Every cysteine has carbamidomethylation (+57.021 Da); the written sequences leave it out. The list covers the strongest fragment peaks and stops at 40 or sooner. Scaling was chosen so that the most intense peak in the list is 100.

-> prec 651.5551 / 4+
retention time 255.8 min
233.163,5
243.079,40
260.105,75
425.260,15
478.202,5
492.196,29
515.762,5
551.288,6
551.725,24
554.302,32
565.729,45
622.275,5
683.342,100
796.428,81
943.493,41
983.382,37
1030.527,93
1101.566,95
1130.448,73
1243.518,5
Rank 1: MQPGYDHSYYFIASFIEEHLR
Posterior probability: 90%
Also possible: n/a
PTMs: none
Bonds covered: 8 of 20
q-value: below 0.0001
Neutral mass: 2602.191 Da
Stretches of unproven order: M1-Q2, P3-I12, H19-R21
Labelled peaks: 425.260 [y3]; 554.302 [y4]; 683.342 [y5]; 796.428 [y6]; 943.493 [y7]; 1030.527 [y8]; 515.762 [y8(2+)]; 1101.566 [y9]; 551.288 [y9(2+)]; 260.105 [b2]; 243.079 [b2-NH3]

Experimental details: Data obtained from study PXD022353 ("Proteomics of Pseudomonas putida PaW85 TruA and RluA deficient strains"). Species sampled: Pseudomonas putida KT2440. Sample conditions: strain: PaW85 (KT2440 isogenic); material: whole cells; genotype: rluA deletion; medium: M9 glucose + casamino acids; time: mid-log phase. Proteolytic enzyme: trypsin. Acquired on LTQ Orbitrap XL.